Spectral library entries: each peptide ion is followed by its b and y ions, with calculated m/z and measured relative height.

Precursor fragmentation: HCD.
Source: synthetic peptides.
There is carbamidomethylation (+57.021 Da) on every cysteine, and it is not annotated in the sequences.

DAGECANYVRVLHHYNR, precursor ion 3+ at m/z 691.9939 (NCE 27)
175.119 17 y1+
187.071 43 b2+
244.093 22 b3+
363.675 9 y5++
373.135 13 b4+
452.225 9 y3+
568.743 4 b10++
589.284 13 y4+
597.336 9 y9++
678.868 17 y10++
726.343 22 y5+
735.889 30 y11++
743.349 9 b13++
771.408 48 y12++
851.423 96 y13++
915.944 26 y14++
944.455 100 y15++
1348.631 4 b12+

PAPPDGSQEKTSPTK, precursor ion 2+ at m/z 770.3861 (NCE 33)
169.097 5 b2+
345.213 4 y3+
432.245 2 y4+
637.815 12 y12++
686.341 100 y13++
721.860 2 y14++
1062.543 2 y10+
1177.570 2 y11+
1274.622 8 y12+
1371.675 3 y13+

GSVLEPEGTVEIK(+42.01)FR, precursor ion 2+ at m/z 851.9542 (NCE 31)
175.119 2 y1+
244.129 12 b3+
322.187 2 y2+
357.213 7 b4+
486.256 3 b5+
492.293 5 y3+
605.377 6 y4+
609.330 16 y10++
734.420 8 y5+
833.488 6 y6+
934.536 3 y7+
991.557 15 y8+
1120.600 6 y9+
1217.652 100 y10+
1346.695 12 y11+
1459.779 3 y12+

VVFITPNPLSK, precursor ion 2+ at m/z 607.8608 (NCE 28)
147.113 1 y1+
199.144 59 b2+
234.145 3 y2+
328.192 2 y6++
346.213 37 b3+
378.716 7 y7++
444.282 16 y4+
459.297 5 b4+
508.792 7 y9++
558.325 5 y5+
560.344 5 b5+
655.377 78 y6+
756.425 100 y7+
869.509 42 y8+
1016.578 85 y9+
1115.646 3 y10+

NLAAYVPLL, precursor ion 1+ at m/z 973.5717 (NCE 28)
228.134 26 b2+
245.186 3 y2+
299.171 41 b3+
342.239 64 y3+
370.208 89 b4+
441.307 22 y4+
533.272 100 b5+
632.340 66 b6+
729.393 3 b7+
842.477 2 b8+

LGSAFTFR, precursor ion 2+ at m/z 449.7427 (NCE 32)
171.113 27 b2+
175.119 12 y1+
258.145 9 b3+
285.655 4 y4++
322.187 7 y2+
423.235 28 y3+
570.303 54 y4+
641.341 25 y5+
728.373 49 y6+
785.394 100 y7+

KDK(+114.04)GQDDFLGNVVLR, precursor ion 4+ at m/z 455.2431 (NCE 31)
175.119 25 y1+
194.139 3 y3++
243.637 2 b3++
243.674 4 y4++
244.129 4 b2+
288.203 80 y2+
300.695 2 y5++
387.271 100 y3+
393.691 4 b6++
451.204 15 b7++
486.267 3 b3+
486.340 24 y4+
524.738 17 b8++
543.289 3 b4+
581.280 10 b9++
600.383 12 y5+
609.791 7 b10++
657.404 25 y6+
666.813 7 b11++
671.347 4 b5+
770.488 2 y7+
786.374 4 b6+
901.401 15 b7+
1048.469 16 b8+

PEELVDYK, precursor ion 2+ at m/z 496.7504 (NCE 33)
147.113 37 y1+
227.103 43 b2+
310.176 100 y2+
356.145 41 b3+
425.203 22 y3+
469.229 24 b4+
524.271 12 y4+
568.298 6 b5+
637.356 14 y5+
683.325 21 b6+
766.398 33 y6+
895.441 37 y7+

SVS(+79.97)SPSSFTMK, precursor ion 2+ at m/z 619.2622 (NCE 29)
147.113 19 y1+
187.108 36 b2+
278.153 6 y2+
354.106 9 b3+
379.201 8 y3+
399.197 24 y7++
526.269 8 y4+
613.301 11 y5+
700.333 16 y6+
797.386 100 y7+
884.418 27 y8+
1051.417 38 y9+

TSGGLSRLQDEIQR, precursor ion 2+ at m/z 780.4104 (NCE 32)
175.119 32 y1+
189.087 3 b2+
303.130 6 b4+
303.178 5 y2+
416.262 21 y3+
545.304 100 y4+
572.783 5 b11++
629.325 3 b12++
657.860 1 y11++
659.347 5 b7+
660.331 13 y5+
686.371 5 y12++
729.887 5 y13++
788.390 11 y6+
900.490 6 b9+
901.474 20 y7+
1015.517 86 b10+
1144.559 24 b11+
1257.643 12 b12+
1385.702 13 b13+